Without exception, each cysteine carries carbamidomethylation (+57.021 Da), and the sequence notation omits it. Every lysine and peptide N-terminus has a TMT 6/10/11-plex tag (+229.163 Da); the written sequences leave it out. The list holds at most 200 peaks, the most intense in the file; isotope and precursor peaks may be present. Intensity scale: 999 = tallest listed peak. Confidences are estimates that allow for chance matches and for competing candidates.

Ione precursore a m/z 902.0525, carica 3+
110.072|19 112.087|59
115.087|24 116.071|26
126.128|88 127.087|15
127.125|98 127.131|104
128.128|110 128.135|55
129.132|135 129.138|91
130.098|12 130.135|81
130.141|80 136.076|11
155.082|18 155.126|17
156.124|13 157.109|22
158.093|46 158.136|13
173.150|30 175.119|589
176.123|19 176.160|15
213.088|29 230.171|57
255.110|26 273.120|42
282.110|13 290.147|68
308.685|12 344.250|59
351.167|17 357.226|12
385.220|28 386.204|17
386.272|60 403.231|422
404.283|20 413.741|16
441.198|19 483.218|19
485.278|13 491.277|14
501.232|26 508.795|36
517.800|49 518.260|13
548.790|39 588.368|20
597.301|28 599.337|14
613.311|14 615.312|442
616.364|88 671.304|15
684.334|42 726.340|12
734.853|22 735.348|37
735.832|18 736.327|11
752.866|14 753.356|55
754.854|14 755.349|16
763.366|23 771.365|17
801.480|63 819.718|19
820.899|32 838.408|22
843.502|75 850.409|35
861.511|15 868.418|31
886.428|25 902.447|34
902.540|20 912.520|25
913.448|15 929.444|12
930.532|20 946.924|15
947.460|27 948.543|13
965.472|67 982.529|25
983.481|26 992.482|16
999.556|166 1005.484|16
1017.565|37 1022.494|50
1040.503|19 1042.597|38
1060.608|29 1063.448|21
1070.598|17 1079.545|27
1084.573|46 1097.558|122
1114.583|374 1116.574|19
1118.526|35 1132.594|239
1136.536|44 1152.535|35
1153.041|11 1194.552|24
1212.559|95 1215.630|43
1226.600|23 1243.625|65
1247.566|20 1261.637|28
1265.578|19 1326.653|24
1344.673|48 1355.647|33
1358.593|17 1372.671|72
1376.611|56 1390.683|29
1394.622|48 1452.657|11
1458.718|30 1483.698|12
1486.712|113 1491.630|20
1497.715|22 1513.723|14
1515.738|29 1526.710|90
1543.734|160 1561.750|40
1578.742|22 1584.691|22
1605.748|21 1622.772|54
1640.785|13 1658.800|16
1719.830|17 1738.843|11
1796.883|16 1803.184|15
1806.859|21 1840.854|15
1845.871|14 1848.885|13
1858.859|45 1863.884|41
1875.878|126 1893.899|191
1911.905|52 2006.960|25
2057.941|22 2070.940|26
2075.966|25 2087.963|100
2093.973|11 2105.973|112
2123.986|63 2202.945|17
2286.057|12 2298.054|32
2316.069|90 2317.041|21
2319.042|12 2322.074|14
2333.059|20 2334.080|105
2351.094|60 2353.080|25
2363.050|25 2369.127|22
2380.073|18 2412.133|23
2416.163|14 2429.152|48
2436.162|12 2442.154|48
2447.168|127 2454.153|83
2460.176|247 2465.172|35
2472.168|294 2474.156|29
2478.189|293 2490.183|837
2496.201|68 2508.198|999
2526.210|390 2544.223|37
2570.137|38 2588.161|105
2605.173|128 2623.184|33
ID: RTEARS(ph)SDEENGPPSS(ph)PDLDR, probability 55%; else RTEARSS(ph)DEENGPPSS(ph)PDLDR, probability 40%
The site of the modification is ambiguous.
Protein match: Proline-rich AKT1 substrate 1 (AKT1S1, Q96B36)
Organism: Homo sapiens
Peak identities for the first candidate: immonium R-NH3 at 112.09 | reporter ion at 126.13 | reporter ion at 127.13 | reporter ion at 127.13 | reporter ion at 128.13 | reporter ion at 128.14 | reporter ion at 129.13 | reporter ion at 129.14 | reporter ion at 130.14 | reporter ion at 130.14 | y(1)-H2O at 157.11 | y(1)-NH3 at 158.09 | y(1) at 175.12 | y(1)+i at 176.12 | cleaved tag at 230.17 | y(2)-NH3 at 273.12 | y(2) at 290.15 | b(3)^2 at 308.69 | y(3)-H2O at 385.22 | y(3)-NH3 at 386.20 | b(1) at 386.27 | y(3) at 403.23 | b(5)-NH3^2 at 413.74 | internal PDLD at 441.20 | y(4)-NH3 at 501.23 | y(4) at 518.26 | a(3) at 588.37 | y(5)-H2O at 597.30 | b(3)-NH3 at 599.34 | y(5) at 615.31 | b(3) at 616.36 | b(9)^2 at 671.30 | y(6)-H3PO4 at 684.33 | b(10)^2 at 735.83 | y(7)-H3PO4 at 771.37 | b(13)-H3PO4^2 at 820.90 | b(5) at 843.50 | y(8)-H3PO4 at 868.42 | b(6)-H3PO4 at 912.52 | y(9)-H3PO4 at 965.47 | b(6)-H2O at 992.48 | b(7)-H3PO4 at 999.56 | y(10)-H3PO4 at 1022.49 | y(9) at 1063.45 | b(8)-H3PO4 at 1114.58 | y(11)-H3PO4 at 1136.54 | b(8)-H2O at 1194.55 | b(8) at 1212.56 | b(9)-H3PO4 at 1243.63 | y(12)-H3PO4 at 1265.58 | b(10)-H3PO4 at 1372.67 | y(13)-H3PO4 at 1394.62 | b(11)-H3PO4 at 1486.71 | b(12)-H3PO4 at 1543.73 | b(11) at 1584.69 | b(13)-H3PO4 at 1640.79 | b(19)-H3PO4 at 2317.04

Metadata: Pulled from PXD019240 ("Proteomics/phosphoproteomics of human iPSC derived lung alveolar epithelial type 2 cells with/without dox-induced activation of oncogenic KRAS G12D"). Taxonomy: Homo sapiens. Conditions of this sample: strain: iPSC line with NKX2-1 GFP and SFTPC tdTomato reporters; material: iPSC-derived alveolar epithelial type 2 cells; genotype: doxycycline-inducible KRAS G12D in AAVS1; extract: phosphopeptide enrichment; tmt mix: doxycycline vs vehicle. Digestion of the proteins employed trypsin. Instrument | Q Exactive HF-X. Peaks come from MaxQuant's processed lists, in which most multiply charged fragments are given as 1+.